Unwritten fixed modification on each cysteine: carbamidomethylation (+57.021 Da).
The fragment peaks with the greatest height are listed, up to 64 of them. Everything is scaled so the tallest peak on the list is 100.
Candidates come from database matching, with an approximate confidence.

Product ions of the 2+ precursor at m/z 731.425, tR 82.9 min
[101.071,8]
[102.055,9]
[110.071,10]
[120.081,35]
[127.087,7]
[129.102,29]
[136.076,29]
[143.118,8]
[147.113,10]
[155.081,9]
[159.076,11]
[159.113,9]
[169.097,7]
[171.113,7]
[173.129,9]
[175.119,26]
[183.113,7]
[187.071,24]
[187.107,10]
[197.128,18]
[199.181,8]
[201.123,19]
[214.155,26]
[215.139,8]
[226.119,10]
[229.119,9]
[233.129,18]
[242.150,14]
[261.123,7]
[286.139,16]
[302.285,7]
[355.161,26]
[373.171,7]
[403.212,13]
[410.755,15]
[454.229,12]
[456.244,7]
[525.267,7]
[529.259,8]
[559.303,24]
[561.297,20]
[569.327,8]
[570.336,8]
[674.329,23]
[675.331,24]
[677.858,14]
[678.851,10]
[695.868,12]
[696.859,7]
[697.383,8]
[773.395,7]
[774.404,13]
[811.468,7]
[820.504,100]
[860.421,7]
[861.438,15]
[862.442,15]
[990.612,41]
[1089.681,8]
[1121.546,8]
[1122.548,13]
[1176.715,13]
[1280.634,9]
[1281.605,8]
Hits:
1. DAVSVGLPPLAGPLR | almost certain
Modifications: none
Explained intensity: 35%
Backbone bonds with an ion: 7 of 14
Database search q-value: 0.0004
Neutral mass: 1460.835 Da
Fragment ions: 175.119: y1, 820.504: y8, 410.755: y8++, 990.612: y10, 1089.681: y11, 1176.715: y12, 187.071: b2, 286.139: b3, 373.171: b4, 529.259: b6, 355.161: b4-H2O, 454.229: b5-H2O, 159.076: a2, 226.119: int(AGP), 242.150: int(LAG)

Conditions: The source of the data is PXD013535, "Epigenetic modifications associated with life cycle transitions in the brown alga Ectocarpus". The sample material stems from Ectocarpus siliculosus. Proteolysis was carried out with trypsin. The measurements used Q Exactive HF-X as the mass spectrometer and HCD for fragmentation.